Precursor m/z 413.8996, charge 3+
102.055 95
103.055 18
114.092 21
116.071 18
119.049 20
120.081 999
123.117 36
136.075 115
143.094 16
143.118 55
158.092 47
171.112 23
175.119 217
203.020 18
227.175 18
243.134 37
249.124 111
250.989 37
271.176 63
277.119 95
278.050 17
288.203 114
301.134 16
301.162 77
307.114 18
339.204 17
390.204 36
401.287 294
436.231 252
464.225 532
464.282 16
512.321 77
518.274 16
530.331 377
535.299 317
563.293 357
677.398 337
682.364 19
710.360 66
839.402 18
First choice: RSGYVFELLR (almost certain, 99%)
Mods: none; Calculated monoisotopic mass: 1238.6772 Da; Bonds covered: 7 of 9; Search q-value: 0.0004; Protein: Histidine-rich glycoprotein (Hrg, Q9ESB3); Location: 43-52; Measured neutral mass: 1238.677 Da
Assignments: imm. E (102.055) | imm. F (120.081) | imm. Y (136.075) | y1-NH3 (158.092) | y1 (175.119) | int. LL (227.175) | int. EL (243.134) | int. FE-CO (249.124) | y2-NH3 (271.176) | int. FE (277.119) | y2 (288.203) | b3 (301.162) | y5++ (339.204) | int. FEL (390.204) | y3 (401.287) | a4 (436.231) | b4 (464.225) | y4-H2O (512.321) | y4 (530.331) | a5 (535.299) | b5 (563.293) | y5 (677.398) | a6 (682.364) | b6 (710.360) | b7 (839.402)

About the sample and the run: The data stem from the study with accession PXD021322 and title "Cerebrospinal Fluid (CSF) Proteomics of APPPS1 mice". The sample originates from Mus musculus. Conditions of this sample: material: cerebrospinal fluid; time: adult. Digestion of the proteins employed trypsin. The instrument in this experiment was Q Exactive; ions were fragmented by HCD.